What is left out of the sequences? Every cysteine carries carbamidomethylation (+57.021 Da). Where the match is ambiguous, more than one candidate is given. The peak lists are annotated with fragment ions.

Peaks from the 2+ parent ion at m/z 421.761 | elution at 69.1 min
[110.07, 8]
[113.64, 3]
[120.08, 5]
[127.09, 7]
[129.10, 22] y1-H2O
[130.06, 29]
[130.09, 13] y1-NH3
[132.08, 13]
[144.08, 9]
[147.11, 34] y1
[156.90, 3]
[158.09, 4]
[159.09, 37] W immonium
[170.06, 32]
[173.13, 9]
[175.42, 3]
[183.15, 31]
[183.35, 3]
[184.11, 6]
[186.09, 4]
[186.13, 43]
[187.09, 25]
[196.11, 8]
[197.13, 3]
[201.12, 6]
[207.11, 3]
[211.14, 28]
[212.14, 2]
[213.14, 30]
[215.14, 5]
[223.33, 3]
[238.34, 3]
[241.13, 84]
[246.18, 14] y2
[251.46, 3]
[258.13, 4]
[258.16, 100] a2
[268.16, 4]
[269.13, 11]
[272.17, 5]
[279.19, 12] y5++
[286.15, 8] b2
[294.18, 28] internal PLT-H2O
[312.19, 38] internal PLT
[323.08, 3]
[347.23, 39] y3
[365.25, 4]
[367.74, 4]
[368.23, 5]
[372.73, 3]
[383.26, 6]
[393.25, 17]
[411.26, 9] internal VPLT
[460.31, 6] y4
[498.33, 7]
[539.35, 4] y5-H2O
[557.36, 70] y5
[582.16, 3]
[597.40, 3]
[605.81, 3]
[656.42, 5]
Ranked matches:
1. WVPLTVK [99%]
Modifications: none
Formula: C42H67N9O9
Share of listed intensity explained: 47%
Backbone bonds with an ion: 5 of 6
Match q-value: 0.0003
Protein: Isoleucine--tRNA ligase, cytoplasmic (DASC09_033390, A0AAV5QNI8)
Neutral mass: 841.507 Da
Residues the ladder does not order: W1-V2

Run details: Sample from Saccharomycopsis capsularis. Experimental condition: strain: CBS7262; material: cells; time: vegetative growth, 3 days; medium: YPD agar. The enzyme used for digestion was trypsin. Instrument: Q Exactive, HCD.